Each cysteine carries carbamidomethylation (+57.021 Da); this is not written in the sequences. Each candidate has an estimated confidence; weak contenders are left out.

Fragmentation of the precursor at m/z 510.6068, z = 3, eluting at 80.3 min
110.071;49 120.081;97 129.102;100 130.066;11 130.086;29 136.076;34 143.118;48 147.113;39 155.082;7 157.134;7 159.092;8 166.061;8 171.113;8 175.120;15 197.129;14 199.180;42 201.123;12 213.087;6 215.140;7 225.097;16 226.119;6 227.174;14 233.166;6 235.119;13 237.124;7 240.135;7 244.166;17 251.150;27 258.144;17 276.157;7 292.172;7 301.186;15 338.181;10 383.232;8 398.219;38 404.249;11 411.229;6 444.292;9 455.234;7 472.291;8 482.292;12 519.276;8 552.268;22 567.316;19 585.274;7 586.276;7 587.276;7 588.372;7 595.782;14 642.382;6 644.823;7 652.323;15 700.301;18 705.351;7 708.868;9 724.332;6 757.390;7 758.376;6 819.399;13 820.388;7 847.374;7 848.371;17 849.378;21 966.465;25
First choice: ILLSHFNWDKEK [near certain, 99%]
Modifications: none
Chemical formula: C72H108N18O19
Monoisotopic mass: 1528.8038 Da
Error: -3.4 ppm
Observed mass: 1528.799 Da
Stretches of unproven order: none
Peak labels:
- y1, 147.113
- y2, 276.157
- y3, 404.249
- y4, 519.276
- y5, 705.351
- y6, 819.399
- y7, 966.465
- y8²⁺, 552.268
- y9²⁺, 595.782
- y10²⁺, 652.323
- y11²⁺, 708.868
- b2, 227.174
- y1-H2O, 129.102
- y1-NH3, 130.086
- y2-H2O, 258.144
- y2-NH3²⁺, 130.066
- y9-NH3²⁺, 587.276
- a2, 199.180
- int. LS, 201.123
- int. SH, 225.097
- int. LSH, 338.181
- Imm-H, 110.071
- Imm-F, 120.081
- Imm-W, 159.092

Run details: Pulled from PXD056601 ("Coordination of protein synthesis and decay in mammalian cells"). Source organism: Mus musculus. The digestion used trypsin. Instrument: Orbitrap Exploris 480, HCD.